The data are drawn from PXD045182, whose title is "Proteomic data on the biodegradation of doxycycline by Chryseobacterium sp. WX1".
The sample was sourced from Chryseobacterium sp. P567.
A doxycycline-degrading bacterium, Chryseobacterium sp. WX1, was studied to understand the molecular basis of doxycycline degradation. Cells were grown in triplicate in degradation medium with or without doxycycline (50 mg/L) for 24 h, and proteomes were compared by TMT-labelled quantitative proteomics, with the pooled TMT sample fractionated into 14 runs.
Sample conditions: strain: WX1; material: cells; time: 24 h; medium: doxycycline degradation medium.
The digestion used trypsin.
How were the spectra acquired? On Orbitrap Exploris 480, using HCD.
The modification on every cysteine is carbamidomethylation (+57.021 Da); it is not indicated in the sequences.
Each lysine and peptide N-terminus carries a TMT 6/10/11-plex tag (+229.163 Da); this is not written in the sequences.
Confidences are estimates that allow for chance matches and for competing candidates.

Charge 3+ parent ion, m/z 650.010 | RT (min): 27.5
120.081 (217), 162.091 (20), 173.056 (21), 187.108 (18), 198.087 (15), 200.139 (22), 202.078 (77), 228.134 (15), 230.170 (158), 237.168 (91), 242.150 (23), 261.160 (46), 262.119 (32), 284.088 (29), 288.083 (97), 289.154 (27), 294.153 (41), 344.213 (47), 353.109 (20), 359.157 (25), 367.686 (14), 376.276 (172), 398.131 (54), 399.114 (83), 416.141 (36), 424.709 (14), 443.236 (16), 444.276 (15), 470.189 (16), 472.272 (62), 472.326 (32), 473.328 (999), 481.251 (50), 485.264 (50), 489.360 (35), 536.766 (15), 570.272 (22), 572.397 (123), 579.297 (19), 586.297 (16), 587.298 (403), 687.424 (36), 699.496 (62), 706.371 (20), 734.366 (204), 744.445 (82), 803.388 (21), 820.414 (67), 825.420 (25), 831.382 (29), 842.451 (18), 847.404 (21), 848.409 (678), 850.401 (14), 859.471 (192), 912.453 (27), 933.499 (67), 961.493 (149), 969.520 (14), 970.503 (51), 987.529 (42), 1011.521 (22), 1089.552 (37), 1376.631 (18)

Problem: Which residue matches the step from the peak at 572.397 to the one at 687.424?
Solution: The gap amounts to 115.027; the matching residue is aspartate (D) at residue mass 115.027.

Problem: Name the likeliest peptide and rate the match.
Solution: NQDFNIQN[+0.9840]GDVPK
P(correct): 99%
Alternatives: n/a

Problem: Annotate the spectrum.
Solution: 376.276 -> y1+, 473.328 -> y2+, 237.168 -> y2++, 572.397 -> y3+, 687.424 -> y4+, 744.445 -> y5+, 859.471 -> y6+, 987.529 -> y7+, 344.213 -> b1+, 472.272 -> b2+, 587.298 -> b3+, 734.366 -> b4+, 848.409 -> b5+, 961.493 -> b6+, 1089.552 -> b7+, 1376.631 -> b10+, 842.451 -> y6-NH3+, 969.520 -> y7-H2O+, 970.503 -> y7-NH3+, 485.264 -> y7-H2O++, 570.272 -> b3-NH3+, 831.382 -> b5-NH3+, 444.276 -> a2+, 706.371 -> a4+, 820.414 -> a5+, 933.499 -> a6+, 173.056 -> N[+0.9840]G internal, 200.139 -> NI-CO internal, 228.134 -> NI internal, 242.150 -> IQ internal, 262.119 -> FN internal, 288.083 -> N[+0.9840]GD internal, 416.141 -> QN[+0.9840]GD internal, 120.081 -> immonium F, 230.170 -> intact tag

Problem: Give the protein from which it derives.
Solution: TonB-dependent receptor (EU348_13120, A0A411DNY0, Chryseobacterium indologenes), residues 577 to 589.

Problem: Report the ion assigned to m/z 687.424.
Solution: Ion: y4+. m/z: 687.424. Corresponds to the last 4 residues (DVPK), charge 1+.